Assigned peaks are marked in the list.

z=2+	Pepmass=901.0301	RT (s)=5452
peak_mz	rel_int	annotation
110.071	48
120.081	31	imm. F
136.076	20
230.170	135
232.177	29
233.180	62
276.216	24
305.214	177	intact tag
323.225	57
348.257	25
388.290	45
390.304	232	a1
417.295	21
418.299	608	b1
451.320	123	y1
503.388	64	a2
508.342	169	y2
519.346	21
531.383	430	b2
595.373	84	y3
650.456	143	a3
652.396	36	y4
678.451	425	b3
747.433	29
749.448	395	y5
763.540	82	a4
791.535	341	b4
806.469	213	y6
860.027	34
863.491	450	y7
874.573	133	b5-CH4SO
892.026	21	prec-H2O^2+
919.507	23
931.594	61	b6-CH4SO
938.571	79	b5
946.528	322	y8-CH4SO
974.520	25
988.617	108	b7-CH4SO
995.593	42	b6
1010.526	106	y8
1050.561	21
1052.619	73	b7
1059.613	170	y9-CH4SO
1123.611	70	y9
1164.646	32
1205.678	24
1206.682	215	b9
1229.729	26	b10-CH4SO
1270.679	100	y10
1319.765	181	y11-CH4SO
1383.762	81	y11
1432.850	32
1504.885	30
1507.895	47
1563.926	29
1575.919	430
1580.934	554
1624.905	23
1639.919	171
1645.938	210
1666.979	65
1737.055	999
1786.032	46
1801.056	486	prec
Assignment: [TMTpro]-IIFLM[Oxidation]GGPGSGK[TMTpro] 0.99
Mods: a TMTpro tag on the N-terminus, oxidation on M5 and a TMTpro tag on K12 | Chemical formula: C70[13C]14H139N15[15N]4O21S | Calculated monoisotopic mass: 1800.0465 Da | Precursor mass error: -0.5 ppm | Cleavages seen: 11 of 11 | Protein match: Adenylate kinase 5 (Ak5, A0A8I6GL77) | Location: 434-445 | Order not shown by the fragments: none

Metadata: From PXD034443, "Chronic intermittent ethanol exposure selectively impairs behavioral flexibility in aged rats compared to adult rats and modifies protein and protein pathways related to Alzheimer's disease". This sample is of Rattus norvegicus origin. Conditions of this sample: material: hippocampus; time: young adult (8 weeks old at start); tmt mix: ethanol gavage and water gavage rats; fraction: 1. Protein cleavage by trypsin. The instrument was Q Exactive HF.